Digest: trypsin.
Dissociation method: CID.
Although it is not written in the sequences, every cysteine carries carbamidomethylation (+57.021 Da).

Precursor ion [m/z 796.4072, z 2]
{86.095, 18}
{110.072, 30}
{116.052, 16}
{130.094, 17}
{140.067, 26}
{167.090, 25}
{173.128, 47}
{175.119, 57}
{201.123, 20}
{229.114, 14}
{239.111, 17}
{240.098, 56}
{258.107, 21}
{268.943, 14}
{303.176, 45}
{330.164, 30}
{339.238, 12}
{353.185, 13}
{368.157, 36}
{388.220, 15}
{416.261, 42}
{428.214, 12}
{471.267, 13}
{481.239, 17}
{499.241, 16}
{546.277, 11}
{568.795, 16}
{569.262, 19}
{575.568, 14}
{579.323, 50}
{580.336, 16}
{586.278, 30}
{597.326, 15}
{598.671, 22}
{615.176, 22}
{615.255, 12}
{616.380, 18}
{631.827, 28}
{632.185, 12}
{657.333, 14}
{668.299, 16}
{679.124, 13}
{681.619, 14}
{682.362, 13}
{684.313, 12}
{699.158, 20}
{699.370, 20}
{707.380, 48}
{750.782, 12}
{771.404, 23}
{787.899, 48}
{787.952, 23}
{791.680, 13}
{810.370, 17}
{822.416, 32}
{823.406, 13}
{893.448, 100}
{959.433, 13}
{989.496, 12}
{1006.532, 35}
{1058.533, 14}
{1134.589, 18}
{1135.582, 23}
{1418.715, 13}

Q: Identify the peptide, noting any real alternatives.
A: SIEQQIADQYIQR (near certain)

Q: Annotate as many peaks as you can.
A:
- imm. L/I, 86.095
- a2, 173.128
- y1, 175.119
- b2, 201.123
- int. EQ-H2O, 240.098
- int. EQ, 258.107
- y2, 303.176
- b3, 330.164
- y3, 416.261
- int. QIAD, 428.214
- b5-NH3, 569.262
- y4, 579.323
- b5, 586.278
- y10++, 631.827
- b6, 699.370
- y5, 707.380
- precursor-NH3++, 787.899
- y6, 822.416
- y7, 893.448
- y8-NH3, 989.496
- y8, 1006.532
- y9, 1134.589

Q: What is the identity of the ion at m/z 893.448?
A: At m/z 893.448: y7, corresponding to the last 7 residues (ADQYIQR), charge 1+.

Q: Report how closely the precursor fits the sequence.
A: Expected m/z 796.4074; deviation -0.2 ppm.

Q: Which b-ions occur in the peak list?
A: b2, b3, b5 and b6.

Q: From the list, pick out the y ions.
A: y1, y2, y3, y4, y5, y6, y7, y8, y9 and y10.